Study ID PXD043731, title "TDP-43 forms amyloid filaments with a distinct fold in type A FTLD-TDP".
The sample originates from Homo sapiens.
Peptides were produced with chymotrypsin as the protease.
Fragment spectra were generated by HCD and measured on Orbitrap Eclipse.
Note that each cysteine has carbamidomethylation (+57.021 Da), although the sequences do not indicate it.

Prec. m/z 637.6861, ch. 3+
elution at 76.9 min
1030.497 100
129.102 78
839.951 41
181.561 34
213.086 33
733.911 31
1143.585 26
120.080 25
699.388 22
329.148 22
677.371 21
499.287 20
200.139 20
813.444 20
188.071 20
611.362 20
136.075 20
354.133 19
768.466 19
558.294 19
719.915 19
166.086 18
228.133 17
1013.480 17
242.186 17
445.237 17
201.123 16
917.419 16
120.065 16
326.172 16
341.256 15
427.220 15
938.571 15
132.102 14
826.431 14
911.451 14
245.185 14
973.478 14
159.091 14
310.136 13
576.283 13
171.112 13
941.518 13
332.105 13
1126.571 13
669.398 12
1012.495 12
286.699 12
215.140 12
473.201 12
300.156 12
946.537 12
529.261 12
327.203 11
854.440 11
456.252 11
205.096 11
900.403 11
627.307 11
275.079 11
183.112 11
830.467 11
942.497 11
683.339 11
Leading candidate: LKVAEQVGIDKGDIPDLT [confident]
Molecular formula: C84H143N21O29 | Precursor mass error: +0.2 ppm | Intensity explained: 26% | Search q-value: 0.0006 | Order not fixed by the main ion series: L1-K2, A4-Q6, G8-I9, D10-D13, P15-D16
Annotated peaks:
120.065: y1 +T
973.478: y9
1143.585: y11 +GI
242.186: b2 +LK
341.256: b3 +V
669.398: b6 +AEQ
768.466: b7 +V
938.571: b9 +GI
677.371: b13 2+
733.911: b14 2+ +I
839.951: b16 2+ +PD
215.140: y2-H2O
427.220: y4-H2O
1126.571: y11-NH3
826.431: y16-H2O 2+
300.156: int VAE
326.172: int DIP